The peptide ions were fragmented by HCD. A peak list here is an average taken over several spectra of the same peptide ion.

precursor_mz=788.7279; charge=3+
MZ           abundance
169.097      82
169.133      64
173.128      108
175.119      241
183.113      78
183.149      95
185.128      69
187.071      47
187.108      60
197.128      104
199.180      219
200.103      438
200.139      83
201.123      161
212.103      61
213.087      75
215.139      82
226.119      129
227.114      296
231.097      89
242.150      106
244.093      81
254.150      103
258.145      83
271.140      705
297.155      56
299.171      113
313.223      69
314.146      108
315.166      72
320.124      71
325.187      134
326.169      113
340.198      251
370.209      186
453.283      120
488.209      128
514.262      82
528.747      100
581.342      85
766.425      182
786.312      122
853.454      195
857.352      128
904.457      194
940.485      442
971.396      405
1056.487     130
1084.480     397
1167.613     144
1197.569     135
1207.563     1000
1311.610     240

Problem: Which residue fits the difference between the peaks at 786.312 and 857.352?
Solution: Taking the difference yields 71.040, in agreement with alanine (A), residue mass 71.037.

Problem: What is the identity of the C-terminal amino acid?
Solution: H = histidine.

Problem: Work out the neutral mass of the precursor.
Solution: Taking the proton mass 1.00728 off the m/z and then multiplying by 3 gives 2363.162 Da.

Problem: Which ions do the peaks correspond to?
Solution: 227.114 y2; 258.145 int(GIS); 299.171 int(AGGI); 314.146 int(GQQ); 315.166 int(GGIS); 320.124 b3; 340.198 y3; 370.209 int(QQI); 453.283 y4; 581.342 y5; 766.425 y7; 786.312 b7; 853.454 y8; 857.352 b8; 940.485 y9; 971.396 b10; 1056.487 a11; 1084.480 b11; 1167.613 y12; 1197.569 b12; 1311.610 b14

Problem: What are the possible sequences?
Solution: DGFQSNHAGGILGGISSGQQIIAH (firm)

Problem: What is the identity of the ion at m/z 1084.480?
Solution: The annotation at m/z 1084.480 is b11, which stands for the first 11 residues (DGFQSNHAGGI), charge 1+.

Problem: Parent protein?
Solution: Chorismate synthase (aroC, P12008), residues 266 to 289.

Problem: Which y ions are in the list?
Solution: y2, y3, y4, y5, y7, y8, y9 and y12.